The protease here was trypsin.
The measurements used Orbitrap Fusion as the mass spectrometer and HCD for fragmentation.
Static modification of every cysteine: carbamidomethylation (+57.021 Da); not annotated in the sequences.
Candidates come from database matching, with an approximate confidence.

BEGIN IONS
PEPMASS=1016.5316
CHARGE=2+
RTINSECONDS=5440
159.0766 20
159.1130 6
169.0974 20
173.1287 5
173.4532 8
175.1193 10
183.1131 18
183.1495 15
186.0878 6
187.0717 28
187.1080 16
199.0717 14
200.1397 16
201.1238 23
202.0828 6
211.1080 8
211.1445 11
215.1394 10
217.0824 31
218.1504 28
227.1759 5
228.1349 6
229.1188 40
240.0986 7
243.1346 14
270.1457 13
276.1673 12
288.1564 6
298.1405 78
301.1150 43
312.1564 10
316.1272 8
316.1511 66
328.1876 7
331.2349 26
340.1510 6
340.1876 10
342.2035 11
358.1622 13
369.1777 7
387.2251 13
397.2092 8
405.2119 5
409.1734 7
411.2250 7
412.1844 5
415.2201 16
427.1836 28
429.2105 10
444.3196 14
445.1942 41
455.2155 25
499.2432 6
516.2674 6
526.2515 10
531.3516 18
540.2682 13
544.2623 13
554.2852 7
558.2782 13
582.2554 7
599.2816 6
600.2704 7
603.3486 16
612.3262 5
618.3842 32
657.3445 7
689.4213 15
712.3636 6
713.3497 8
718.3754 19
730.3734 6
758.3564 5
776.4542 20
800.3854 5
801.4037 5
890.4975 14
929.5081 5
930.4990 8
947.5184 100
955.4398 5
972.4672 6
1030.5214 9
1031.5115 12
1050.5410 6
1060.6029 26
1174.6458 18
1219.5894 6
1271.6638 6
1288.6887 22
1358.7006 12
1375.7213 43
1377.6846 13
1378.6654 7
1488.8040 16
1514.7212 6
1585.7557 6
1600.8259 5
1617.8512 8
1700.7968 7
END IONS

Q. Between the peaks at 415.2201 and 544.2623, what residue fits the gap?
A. The interval measures 129.0422 and matches glutamate (E), residue mass 129.0426.

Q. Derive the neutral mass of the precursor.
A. The expression (m/z − 1.00728) × 2 evaluates to 2031.049 Da.

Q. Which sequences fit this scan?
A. VSEVELSNNIGNSASSLLAK, very strong

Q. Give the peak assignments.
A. 159.0766: internal SA; 159.1130: a_2; 169.0974: b_2-H2O; 187.1080: b_2; 199.0717: internal SE-H2O; 200.1397: y_2-H2O; 201.1238: y_2-NH3; 202.0828: internal SN; 211.1080: internal EV-H2O; 215.1394: internal EL-CO; 217.0824: internal SE; 218.1504: y_2; 227.1759: internal LL; 228.1349: internal NI; 229.1188: internal EV; 243.1346: internal EL; 288.1564: a_3; 298.1405: b_3-H2O; 316.1272: internal SNN; 316.1511: b_3; 331.2349: y_3; 340.1510: internal EVE-H2O; 342.2035: internal VEL; 358.1622: internal EVE; 387.2251: a_4; 397.2092: b_4-H2O; 415.2201: b_4; 429.2105: internal LSNN; 444.3196: y_4; 445.1942: internal SEVE; 516.2674: a_5; 526.2515: b_5-H2O; 531.3516: y_5; 544.2623: b_5; 618.3842: y_6; 657.3445: b_6; 689.4213: y_7; 776.4542: y_8; 890.4975: y_9; 929.5081: y_10-H2O; 930.4990: y_10-NH3; 947.5184: y_10; 955.4398: b_9-NH3; 972.4672: b_9; 1060.6029: y_11; 1174.6458: y_12; 1271.6638: y_13-NH3; 1288.6887: y_13; 1358.7006: y_14-NH3; 1375.7213: y_14; 1488.8040: y_15; 1600.8259: y_16-NH3; 1617.8512: y_16